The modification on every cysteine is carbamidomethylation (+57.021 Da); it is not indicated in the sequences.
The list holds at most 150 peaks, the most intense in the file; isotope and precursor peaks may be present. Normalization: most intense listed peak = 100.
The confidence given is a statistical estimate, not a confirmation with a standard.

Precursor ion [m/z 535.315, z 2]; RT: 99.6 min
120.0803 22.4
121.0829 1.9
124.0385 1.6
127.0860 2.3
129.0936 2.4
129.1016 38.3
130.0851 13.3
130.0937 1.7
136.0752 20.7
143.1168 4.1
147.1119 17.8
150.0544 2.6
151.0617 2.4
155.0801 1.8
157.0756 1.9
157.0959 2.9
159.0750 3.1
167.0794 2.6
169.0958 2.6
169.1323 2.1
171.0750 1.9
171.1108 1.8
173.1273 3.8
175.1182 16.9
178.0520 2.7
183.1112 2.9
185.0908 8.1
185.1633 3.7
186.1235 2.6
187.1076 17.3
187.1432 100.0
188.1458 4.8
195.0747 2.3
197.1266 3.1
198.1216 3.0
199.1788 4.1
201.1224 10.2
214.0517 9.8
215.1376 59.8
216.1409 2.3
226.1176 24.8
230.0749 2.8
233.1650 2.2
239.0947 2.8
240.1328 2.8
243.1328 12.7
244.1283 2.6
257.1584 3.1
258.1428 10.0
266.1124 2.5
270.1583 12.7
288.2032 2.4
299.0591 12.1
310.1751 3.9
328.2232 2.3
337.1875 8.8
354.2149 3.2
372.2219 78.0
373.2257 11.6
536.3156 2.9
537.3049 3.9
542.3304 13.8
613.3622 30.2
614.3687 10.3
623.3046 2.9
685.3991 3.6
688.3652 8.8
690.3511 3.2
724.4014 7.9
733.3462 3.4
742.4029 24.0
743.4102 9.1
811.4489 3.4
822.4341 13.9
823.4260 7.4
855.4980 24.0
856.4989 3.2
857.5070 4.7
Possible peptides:
  TLIEAGLPQK (confidence 0.99)
Theoretical neutral mass: 1068.6179 Da; Cleavages seen: 6 of 9; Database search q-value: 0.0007; Measured neutral mass: 1068.615 Da; Residues whose order the peaks leave open: T1-L2, G6-L7, P8-Q9
Fragment matches: y1-H2O (129.1016), y1-NH3 (130.0851), GL-CO internal (143.1168), y1 (147.1119), GL internal (171.1108), a2 (187.1432), a2 isotope (188.1458), b2-H2O (197.1266), PQ-CO internal (198.1216), b2 (215.1376), b2 isotope (216.1409), PQ internal (226.1176), IE internal (243.1328), y2-H2O (257.1584), y2-NH3 (258.1428), b3 (328.2232), y3 (372.2219), y3 isotope (373.2257), y5 (542.3304), y6 (613.3622), y6 isotope (614.3687), y7-H2O (724.4014), y7 (742.4029), y7 isotope (743.4102), y8 (855.4980), y8 isotope (856.4989)

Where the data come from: Organisms in this study: Homo sapiens and Mus musculus. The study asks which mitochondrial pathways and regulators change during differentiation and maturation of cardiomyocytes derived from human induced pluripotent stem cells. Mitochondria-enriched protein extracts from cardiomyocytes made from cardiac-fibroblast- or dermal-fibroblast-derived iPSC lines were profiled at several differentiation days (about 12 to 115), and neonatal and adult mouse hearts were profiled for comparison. The sample: material: iPSC-derived cardiomyocytes; time: day 12 of differentiation; extract: mitochondria-enriched protein extract. The proteins underwent trypsin digestion. The mass spectrometer used for acquisition was Q Exactive.